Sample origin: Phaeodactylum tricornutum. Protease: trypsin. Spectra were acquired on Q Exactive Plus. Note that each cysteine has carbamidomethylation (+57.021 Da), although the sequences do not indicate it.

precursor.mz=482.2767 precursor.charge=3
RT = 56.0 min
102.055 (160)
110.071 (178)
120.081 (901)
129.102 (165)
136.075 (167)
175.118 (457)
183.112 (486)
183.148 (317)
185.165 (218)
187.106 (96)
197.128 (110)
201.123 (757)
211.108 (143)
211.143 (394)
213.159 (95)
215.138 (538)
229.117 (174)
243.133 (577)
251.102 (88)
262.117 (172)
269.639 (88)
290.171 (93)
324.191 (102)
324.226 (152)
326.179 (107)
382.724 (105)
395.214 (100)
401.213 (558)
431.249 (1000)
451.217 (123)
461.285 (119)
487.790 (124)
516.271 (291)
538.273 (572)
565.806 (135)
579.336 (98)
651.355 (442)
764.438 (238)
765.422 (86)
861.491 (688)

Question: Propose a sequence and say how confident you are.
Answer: EVLELPLLHPER 99%

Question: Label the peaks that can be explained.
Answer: 175.12 (y1 +R) | 401.21 (y3 +PE) | 538.27 (y4 +H) | 269.64 (y4++) | 651.36 (y5 +L) | 326.18 (y5++) | 764.44 (y6 +L) | 382.72 (y6++) | 861.49 (y7 +P) | 431.25 (y7++) | 487.79 (y8++ +L) | 229.12 (b2 +EV) | 211.11 (b2-H2O) | 324.19 (b3-H2O) | 102.06 (a1) | 201.12 (a2) | 183.15 (int. LP-CO) | 185.17 (int. VL-CO) | 211.14 (int. LP) | 213.16 (int. VL) | 215.14 (int. LE-CO) | 243.13 (int. LE) | 324.23 (int. LPL) | 461.29 (int. PLLH) | 110.07 (imm. H)